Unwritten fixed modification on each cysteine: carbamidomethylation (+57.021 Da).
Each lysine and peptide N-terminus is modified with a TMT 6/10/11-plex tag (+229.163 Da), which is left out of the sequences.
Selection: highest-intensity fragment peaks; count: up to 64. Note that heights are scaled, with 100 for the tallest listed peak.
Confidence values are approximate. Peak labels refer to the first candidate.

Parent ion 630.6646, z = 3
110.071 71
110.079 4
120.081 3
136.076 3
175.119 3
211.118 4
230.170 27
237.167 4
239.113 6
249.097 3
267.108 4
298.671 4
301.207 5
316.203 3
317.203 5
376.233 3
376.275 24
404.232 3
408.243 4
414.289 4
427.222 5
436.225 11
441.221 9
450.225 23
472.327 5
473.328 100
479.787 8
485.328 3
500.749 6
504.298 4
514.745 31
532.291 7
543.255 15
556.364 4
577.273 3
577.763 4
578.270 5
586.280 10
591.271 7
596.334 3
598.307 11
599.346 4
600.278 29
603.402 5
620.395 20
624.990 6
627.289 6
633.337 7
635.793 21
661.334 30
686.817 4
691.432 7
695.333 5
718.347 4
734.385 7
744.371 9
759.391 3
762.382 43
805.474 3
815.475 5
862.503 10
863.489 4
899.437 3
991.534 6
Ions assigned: 376.275 -> y1+ +K, 473.328 -> y2+ +P, 237.167 -> y2++, 620.395 -> y3+ +F, 691.432 -> y4+ +A, 805.474 -> y5+ +N, 862.503 -> y6+ +G, 991.534 -> y7+ +E, 317.203 -> b1+ +S, 404.232 -> b2+ +S, 532.291 -> b3+ +Q, 661.334 -> b4+ +E, 762.382 -> b5+ +T, 899.437 -> b6+ +H, 450.225 -> b6++, 514.745 -> b7++ +E, 543.255 -> b8++ +G, 600.278 -> b9++ +N, 635.793 -> b10++ +A, 744.371 -> b5-H2O+, 441.221 -> b6-H2O++, 591.271 -> b9-H2O++, 627.289 -> b10-NH3++, 504.298 -> a3+, 633.337 -> a4+, 734.385 -> a5+, 624.990 -> precursor-NH3+++, 211.118 -> int. TH-CO, 239.113 -> int. TH, 249.097 -> int. HE-H2O, 267.108 -> int. HE, 110.071 -> Imm-H, 120.081 -> Imm-F, 230.170 -> whole tag
Sequences that fit:
* SSQETHEGNAFPK (secure)
Modifications: only the fixed ones
Formula: C76[13C]8H130N20[15N]2O27
Matched intensity: 79%
Bonds covered: 12 of 12
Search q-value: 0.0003
Protein: Fibulin-2 (FBLN2, A0A8V1A9U7)
Species: Gallus gallus
Precursor neutral mass: 1888.972 Da

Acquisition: Sample source (organism): Gallus gallus. The protease used was trypsin. Instrument: Q Exactive Plus, HCD.